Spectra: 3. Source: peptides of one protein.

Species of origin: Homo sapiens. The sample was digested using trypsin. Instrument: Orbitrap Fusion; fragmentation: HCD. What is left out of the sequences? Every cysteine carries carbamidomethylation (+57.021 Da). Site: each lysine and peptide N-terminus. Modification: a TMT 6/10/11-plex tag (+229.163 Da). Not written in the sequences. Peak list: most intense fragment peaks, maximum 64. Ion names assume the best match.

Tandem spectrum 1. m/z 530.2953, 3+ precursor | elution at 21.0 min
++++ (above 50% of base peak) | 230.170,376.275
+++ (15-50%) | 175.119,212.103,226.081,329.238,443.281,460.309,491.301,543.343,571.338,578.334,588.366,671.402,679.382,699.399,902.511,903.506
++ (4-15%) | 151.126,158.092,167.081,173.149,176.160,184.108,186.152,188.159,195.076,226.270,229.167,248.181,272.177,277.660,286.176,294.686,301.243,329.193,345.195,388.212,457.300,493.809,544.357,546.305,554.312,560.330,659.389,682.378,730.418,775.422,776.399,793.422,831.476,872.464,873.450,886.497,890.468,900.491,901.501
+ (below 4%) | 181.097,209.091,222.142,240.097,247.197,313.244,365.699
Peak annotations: y1 (376.28), y2 (491.30), y3 (578.33), y4 (679.38), y5 (793.42), y6 (890.47), b1 (329.24), b2 (443.28), b3 (571.34), b4 (699.40), y5-17 (776.40), y5-18^2 (388.21), y6-18 (872.46), y6-17 (873.45), b3-17 (554.31), a1 (301.24), a3 (543.34), a4 (671.40), PN-28 internal (184.11), PN internal (212.10), whole tag (230.17)
Call: VNQQPNTSDK, probability 99%

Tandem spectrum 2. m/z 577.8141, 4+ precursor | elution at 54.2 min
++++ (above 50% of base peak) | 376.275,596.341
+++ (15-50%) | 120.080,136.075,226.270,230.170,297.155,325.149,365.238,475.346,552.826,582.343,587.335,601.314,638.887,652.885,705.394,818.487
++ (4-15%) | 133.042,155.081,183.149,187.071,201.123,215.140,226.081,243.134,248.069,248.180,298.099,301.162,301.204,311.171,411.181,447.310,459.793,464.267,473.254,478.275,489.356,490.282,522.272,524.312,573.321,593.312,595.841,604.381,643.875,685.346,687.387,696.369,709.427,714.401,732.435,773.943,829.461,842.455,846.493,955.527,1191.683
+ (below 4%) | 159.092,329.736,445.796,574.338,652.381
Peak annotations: y1 (376.28), y2 (475.35), y3 (604.38), y4 (732.44), y5 (846.49), b2 (473.25), b3 (601.31), b4 (714.40), b5 (842.46), b6 (955.53), y5-17 (829.46), parent-18^4 (573.32), immonium F (120.08), immonium C(cam) (133.04), whole tag (230.17)
Call: ENQLQLSCFINQEVK, probability 99%

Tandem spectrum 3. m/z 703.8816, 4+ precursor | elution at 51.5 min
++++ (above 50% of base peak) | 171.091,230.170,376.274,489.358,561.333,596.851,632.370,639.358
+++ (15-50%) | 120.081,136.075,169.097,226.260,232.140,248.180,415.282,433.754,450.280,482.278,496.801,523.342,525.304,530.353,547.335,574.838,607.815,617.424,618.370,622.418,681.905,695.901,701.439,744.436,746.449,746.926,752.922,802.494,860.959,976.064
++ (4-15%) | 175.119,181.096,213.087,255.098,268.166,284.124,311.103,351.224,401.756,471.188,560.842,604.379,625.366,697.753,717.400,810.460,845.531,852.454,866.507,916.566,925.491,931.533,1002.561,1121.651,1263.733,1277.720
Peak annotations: y1 (376.27), y2 (523.34), y3 (622.42), y5 (866.51), y5^2 (433.75), y6^2 (482.28), b5^2 (525.30), b6^2 (574.84), b7 (1277.72), b7^2 (639.36), b8^2 (695.90), b9^2 (752.92), b11^2 (860.96), b12^2 (925.49), y5-64^2 (401.76), y6-64^2 (450.28), b3-18 (845.53), b11-17^2 (852.45), EPPM(+15.99) internal (471.19), immonium F (120.08), whole tag (230.17)
Call: EKFEGVELNTDEPPM(+15.99)VFK, probability 99%

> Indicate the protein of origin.
Ubiquitin carboxyl-terminal hydrolase 14 (USP14, P54578).

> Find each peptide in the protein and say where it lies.
EKFEGVELNTDEPPMVFK (13-30), ENQLQLSCFINQEVK (270-284), VNQQPNTSDK (382-391).

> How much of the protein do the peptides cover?
The sequence coverage is 43 of 494 residues, equal to 9%.